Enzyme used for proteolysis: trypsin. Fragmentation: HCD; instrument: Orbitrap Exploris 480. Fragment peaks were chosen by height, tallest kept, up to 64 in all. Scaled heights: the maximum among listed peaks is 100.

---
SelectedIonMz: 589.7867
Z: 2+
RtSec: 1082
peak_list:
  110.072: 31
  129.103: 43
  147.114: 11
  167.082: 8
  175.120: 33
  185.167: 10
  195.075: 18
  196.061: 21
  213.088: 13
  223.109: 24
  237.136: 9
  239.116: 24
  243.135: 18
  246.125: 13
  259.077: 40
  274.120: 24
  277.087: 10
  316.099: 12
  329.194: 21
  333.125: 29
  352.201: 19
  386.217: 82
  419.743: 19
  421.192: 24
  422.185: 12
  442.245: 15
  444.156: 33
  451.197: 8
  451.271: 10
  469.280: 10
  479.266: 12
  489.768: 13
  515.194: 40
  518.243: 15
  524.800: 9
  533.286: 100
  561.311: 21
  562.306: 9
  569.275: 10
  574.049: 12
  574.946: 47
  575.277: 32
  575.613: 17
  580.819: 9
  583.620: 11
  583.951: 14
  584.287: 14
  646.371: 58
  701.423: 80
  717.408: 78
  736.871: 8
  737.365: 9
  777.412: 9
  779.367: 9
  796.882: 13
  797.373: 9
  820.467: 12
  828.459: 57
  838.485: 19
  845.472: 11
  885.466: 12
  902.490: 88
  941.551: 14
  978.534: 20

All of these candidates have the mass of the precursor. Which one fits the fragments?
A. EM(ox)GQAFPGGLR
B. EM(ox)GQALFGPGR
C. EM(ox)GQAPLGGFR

B = EM(ox)GQALFGPGR.

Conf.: 99%
Annotated peaks: 175.120 y1; 329.194 y3; 386.217 y4; 533.286 y5; 646.371 y6; 717.408 y7; 845.472 y8; 902.490 y9; 277.087 b2; 885.466 y9-NH3; 213.088 b2-CH4SO; 259.077 b2-H2O; 316.099 b3-H2O; 444.156 b4-H2O; 515.194 b5-H2O; 333.125 int(M(ox)GQ)